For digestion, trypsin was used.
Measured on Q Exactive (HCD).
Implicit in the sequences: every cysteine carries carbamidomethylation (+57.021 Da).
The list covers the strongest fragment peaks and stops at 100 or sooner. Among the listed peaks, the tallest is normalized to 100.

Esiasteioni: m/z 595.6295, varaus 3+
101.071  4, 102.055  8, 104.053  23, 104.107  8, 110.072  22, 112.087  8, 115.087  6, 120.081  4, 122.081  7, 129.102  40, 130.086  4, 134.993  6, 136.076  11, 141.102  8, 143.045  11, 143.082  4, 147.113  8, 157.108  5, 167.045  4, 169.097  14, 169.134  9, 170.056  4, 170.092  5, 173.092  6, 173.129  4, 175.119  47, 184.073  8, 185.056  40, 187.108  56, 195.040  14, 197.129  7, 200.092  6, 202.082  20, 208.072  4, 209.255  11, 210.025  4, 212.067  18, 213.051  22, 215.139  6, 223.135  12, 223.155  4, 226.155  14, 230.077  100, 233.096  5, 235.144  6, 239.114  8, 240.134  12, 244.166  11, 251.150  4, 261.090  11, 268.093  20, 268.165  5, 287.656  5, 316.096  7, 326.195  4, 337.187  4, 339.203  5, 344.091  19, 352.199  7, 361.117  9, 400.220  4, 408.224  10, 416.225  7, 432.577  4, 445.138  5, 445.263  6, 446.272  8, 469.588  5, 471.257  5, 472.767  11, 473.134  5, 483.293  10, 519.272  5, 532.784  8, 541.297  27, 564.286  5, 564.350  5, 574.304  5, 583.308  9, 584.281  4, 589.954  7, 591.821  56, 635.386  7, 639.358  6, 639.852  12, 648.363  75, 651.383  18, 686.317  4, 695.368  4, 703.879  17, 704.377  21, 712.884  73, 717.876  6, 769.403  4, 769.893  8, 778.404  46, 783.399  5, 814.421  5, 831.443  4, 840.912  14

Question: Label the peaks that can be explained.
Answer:
- 175.119: y1
- 445.263: y3
- 223.135: y3++
- 574.304: y4
- 287.656: y4++
- 831.443: y6
- 416.225: y6++
- 472.767: y7++
- 541.297: y8++
- 591.821: y9++
- 648.363: y10++
- 712.884: y11++
- 778.404: y12++
- 519.272: y12+++
- 230.077: b2
- 361.117: b3
- 157.108: y1-H2O
- 686.317: y5-NH3
- 814.421: y6-NH3
- 532.784: y8-NH3++
- 583.308: y9-NH3++
- 639.358: y10-H2O++
- 639.852: y10-NH3++
- 703.879: y11-H2O++
- 704.377: y11-NH3++
- 769.403: y12-H2O++
- 769.893: y12-NH3++
- 212.067: b2-H2O
- 213.051: b2-NH3
- 344.091: b3-NH3
- 473.134: b4-NH3
- 202.082: a2
- 589.954: precursor-NH3+++
- 197.129: int LT-H2O
- 215.139: int LT
- 223.155: int HL-CO
- 233.096: int ME-CO
- 239.114: int TH
- 251.150: int HL
- 261.090: int ME
- 352.199: int LTH
- 102.055: Imm-E
- 104.053: Imm-M
- 110.072: Imm-H
- 112.087: Imm-R-NH3

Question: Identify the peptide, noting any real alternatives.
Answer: DNMELTHLKEENRR (confident)